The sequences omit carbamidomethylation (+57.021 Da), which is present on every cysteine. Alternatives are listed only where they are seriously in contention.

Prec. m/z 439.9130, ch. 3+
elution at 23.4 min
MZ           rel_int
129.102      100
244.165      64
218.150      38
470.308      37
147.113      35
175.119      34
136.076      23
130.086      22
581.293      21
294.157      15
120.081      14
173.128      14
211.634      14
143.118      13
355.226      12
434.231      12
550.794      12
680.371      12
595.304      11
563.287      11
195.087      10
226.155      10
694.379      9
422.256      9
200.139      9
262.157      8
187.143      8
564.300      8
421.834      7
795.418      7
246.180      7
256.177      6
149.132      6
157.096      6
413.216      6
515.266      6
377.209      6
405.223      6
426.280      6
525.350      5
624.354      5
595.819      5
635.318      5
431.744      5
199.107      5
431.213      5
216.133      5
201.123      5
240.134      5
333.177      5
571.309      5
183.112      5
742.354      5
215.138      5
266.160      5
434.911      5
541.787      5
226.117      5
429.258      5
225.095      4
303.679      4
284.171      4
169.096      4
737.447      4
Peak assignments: immonium F at 120.081, y1-H2O at 129.102, y1-NH3 at 130.086, y1 at 147.113, y2-H2O at 200.139, y2-NH3 at 201.123, b3++ at 211.634, y2 at 218.150, b4++ at 262.157, b5-H2O++ at 303.679, y3 at 333.177, b3 at 422.256, y4 at 434.231, b9-H2O++ at 541.787, b9++ at 550.794, y5-H2O at 563.287, y5 at 581.293, b5 at 624.354, y6 at 694.379, b6 at 737.447, y7 at 795.418
Rank 1: RHKTTIFTDAK 99%
Chemical formula: C58H96N18O17; Theoretical neutral mass: 1316.7201 Da; Precursor mass error: -2.2 ppm; Backbone bonds with an ion: 8 of 10; Protein: Elongin-B (ELOB, Q15370); Residues: 9-19; Protein's organism: Homo sapiens; Order not shown by the fragments: R1-K3

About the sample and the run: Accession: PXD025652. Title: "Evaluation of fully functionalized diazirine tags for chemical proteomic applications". Species of origin: Homo sapiens. Cleaved with trypsin. Precursors were fragmented using HCD; instrument: Orbitrap Fusion Lumos.